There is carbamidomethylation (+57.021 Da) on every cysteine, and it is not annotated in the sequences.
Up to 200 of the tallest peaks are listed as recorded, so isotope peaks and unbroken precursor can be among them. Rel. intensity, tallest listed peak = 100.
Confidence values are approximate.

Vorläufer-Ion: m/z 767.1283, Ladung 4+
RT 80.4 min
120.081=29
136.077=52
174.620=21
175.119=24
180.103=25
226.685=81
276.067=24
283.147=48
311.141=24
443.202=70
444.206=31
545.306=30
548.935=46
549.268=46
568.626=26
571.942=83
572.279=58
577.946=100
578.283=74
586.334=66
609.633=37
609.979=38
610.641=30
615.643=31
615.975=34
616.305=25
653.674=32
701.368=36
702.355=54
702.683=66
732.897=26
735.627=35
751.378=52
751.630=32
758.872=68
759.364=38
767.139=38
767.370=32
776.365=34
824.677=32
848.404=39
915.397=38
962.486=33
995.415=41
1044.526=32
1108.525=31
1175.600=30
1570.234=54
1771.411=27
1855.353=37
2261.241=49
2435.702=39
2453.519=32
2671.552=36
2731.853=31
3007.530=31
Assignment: NGRDPGEARPDITHQSLLM(+15.99)LM(+15.99)DSPLNR
Est. probability: 90%
Elemental formula: C126H209N41O44S2 | Precursor error: +0.7 ppm | Backbone bonds with an ion: 11 of 26 | Protein: Ribosomal RNA small subunit methyltransferase NEP1 (EMG1, Q92979) | Location: 76-102 | Organism: Homo sapiens | Measured neutral mass: 3064.484 Da | Order taken from the database: N1-D4, P5-H14, S23-N26
Annotation: y1 = 175.119, b3-NH3 = 311.141, b4 = 443.202, b4 iso1 = 444.206, b15+++ = 548.935, b15+++ iso1 = 549.268, b16+++ = 577.946, b16+++ iso1 = 578.283, y5 = 586.334, b17+++ = 615.643, b17+++ iso1 = 615.975, b17+++ iso2 = 616.305, y6 = 701.368, b19+++ = 702.355, b19+++ iso1 = 702.683, b14++ = 758.872, precursor++++ = 767.139, y7 = 848.404, b19-NH3++ = 1044.526, y9 = 1108.525

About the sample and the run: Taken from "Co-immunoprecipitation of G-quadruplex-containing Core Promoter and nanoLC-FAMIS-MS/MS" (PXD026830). The sample is from Homo sapiens. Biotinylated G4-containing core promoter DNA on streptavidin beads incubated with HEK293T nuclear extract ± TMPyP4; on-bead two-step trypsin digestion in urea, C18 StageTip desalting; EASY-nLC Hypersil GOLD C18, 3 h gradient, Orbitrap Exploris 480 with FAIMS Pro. Proteins were cut into peptides with trypsin. The peptide ions were fragmented by HCD; the mass spectrometer was Orbitrap Exploris 480.